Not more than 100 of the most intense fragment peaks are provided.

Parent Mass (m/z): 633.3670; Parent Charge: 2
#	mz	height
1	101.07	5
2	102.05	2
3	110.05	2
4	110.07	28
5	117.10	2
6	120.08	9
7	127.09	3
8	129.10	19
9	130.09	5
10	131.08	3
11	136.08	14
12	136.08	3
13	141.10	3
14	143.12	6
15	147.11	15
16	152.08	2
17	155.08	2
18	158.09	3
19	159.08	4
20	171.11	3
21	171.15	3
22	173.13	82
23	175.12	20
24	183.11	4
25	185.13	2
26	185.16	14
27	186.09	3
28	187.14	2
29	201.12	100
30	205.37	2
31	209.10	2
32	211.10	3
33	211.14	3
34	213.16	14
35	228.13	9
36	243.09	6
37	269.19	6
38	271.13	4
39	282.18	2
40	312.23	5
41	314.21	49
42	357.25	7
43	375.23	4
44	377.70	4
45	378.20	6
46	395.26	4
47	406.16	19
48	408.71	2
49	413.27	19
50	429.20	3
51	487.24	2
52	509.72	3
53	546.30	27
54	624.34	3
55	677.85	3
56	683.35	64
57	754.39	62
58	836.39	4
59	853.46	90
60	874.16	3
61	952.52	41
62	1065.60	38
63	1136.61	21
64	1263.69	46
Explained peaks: 175.12 (y1 +R), 375.23 (y3 +SL), 546.30 (y5 +GN), 683.35 (y6 +H), 754.39 (y7 +A), 377.70 (y7++), 853.46 (y8 +V), 952.52 (y9 +V), 1065.60 (y10 +L), 201.12 (b2 +TV), 314.21 (b3 +L), 413.27 (b4 +V), 158.09 (y1-NH3), 183.11 (b2-H2O), 395.26 (b4-H2O), 173.13 (a2), 143.12 (int. VA-CO), 171.11 (int. VA), 185.16 (int. VL-CO), 209.10 (int. AH), 213.16 (int. VL), 312.23 (int. VLV), 110.07 (imm. H)
Interpretation: TVLVVAHGNSLR, probability 99%
PTMs: none; Calculated monoisotopic mass: 1264.7252 Da; Matched intensity: 72%; Measured neutral mass: 1264.719 Da; Stretches of unproven order: T1-V2, G8-N9, S10-L11

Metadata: The sample was taken from Saccharomycopsis capsularis. Sample conditions: strain: NRRL Y-17639; genotype: tRNA-Leu(CAG) deletion; material: cells; treatment: sporulation condition; medium: YM agar; time: 24 days at 25 °C. Digestion of the proteins employed trypsin. Which instrument? Q Exactive. These are deconvoluted peaks, so an ion of higher charge, the precursor included, can appear at its 1+ m/z.